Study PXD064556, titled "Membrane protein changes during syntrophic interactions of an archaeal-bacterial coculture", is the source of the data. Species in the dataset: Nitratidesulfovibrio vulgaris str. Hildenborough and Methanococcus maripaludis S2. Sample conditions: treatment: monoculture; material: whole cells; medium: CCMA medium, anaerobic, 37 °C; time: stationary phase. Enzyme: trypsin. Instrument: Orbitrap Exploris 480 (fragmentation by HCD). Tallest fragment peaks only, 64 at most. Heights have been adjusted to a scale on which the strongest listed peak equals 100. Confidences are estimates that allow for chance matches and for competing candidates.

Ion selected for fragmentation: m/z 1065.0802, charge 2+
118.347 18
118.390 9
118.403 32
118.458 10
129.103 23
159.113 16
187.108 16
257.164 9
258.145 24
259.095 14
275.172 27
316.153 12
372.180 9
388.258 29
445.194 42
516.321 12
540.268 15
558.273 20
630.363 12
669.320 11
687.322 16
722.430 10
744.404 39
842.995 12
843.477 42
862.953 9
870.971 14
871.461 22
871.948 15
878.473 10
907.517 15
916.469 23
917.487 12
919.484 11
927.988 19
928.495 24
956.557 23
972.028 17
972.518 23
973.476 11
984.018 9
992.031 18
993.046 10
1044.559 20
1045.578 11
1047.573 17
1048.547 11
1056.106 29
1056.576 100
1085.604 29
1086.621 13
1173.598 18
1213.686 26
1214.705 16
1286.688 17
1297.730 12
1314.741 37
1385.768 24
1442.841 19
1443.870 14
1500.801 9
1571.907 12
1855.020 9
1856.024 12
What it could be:
1) SVEELEKTKELVNNQIQK - secure, 99%
Mods: none; Chemical formula: C91H157N25O33; Precursor mass error: +3.9 ppm; Share of listed intensity explained: 75%; Backbone bonds with an ion: 16 of 17; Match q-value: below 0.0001; Residues whose order the peaks leave open: S1-V2
Annotation: precursor-NH3++ (1056.576) | b4 (445.194) | y7 (843.477) | y6 (744.404) | y11 (1314.741) | y3 (388.258) | y9 (1085.604) | y2 (275.172) | y10 (1213.686) | y2-NH3 (258.145) | b12 (1385.768) | b16++ M+1 (928.495) | b8 (916.469) | y1-H2O (129.103) | y8 (956.557) | b15++ (871.461) | b5 (558.273) | b9 (1044.559) | b16++ (927.988) | y12 (1442.841) | b17++ (992.031) | b10 (1173.598) | y16++ (972.028) | b11 (1286.688) | b6 (687.322) | b2 (187.108) | a2 (159.113) | b5-H2O (540.268) | y15++ (907.517) | int EE (259.095) | b3 (316.153) | y4 (516.321) | y11-NH3 (1297.730) | b16 M+1 (1856.024) | y5 (630.363) | y14++ (842.995) | y13 (1571.907) | b16-NH3++ (919.484) | b6-H2O (669.320) | b15-NH3++ (862.953) | y2-H2O (257.164) | int EEL (372.180) | b16 (1855.020)